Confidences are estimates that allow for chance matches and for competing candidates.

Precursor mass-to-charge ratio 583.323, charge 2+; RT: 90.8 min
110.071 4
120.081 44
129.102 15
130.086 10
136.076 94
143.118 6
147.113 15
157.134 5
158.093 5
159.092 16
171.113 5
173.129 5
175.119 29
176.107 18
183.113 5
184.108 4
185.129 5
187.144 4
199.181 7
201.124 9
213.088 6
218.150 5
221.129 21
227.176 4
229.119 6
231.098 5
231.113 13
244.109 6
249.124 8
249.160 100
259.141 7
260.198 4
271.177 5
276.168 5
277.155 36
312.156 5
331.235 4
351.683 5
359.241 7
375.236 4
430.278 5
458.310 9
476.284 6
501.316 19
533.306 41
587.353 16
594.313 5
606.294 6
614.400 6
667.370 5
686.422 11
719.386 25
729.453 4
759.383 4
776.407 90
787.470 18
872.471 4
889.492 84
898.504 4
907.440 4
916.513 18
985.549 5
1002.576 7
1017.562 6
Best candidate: YLLGWGTVTR, almost certain
Modified residues: none
Theoretical neutral mass: 1164.6291 Da
Explained intensity: 63%
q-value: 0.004
Precursor neutral mass: 1164.631 Da
Interpreted peaks:
- 136.076: imm Y
- 143.118: int. LG-28
- 158.093: y1-17
- 159.092: imm W
- 171.113: int. LG
- 173.129: int. TV-28
- 175.119: y1
- 183.113: int. TV-18
- 199.181: int. LL-28
- 201.124: int. TV
- 227.176: int. LL
- 244.109: int. GW
- 249.160: a2
- 276.168: y2
- 277.155: b2
- 351.683: y6-17^2
- 375.236: y3
- 476.284: y4
- 533.306: y5
- 719.386: y6
- 759.383: y7-17
- 776.407: y7
- 872.471: b8-18
- 889.492: y8
- 985.549: y9-17
- 1002.576: y9

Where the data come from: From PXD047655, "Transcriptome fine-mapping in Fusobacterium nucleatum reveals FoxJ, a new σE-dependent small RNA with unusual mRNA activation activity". Sample from Fusobacterium nucleatum subsp. nucleatum ATCC 23726. Experimental condition: strain: ATCC 23726; material: cells; genome: NZ_CP028109.1. Peptides were produced with trypsin as the protease. Mass spectrometer: Orbitrap Fusion. Fragmentation method: HCD.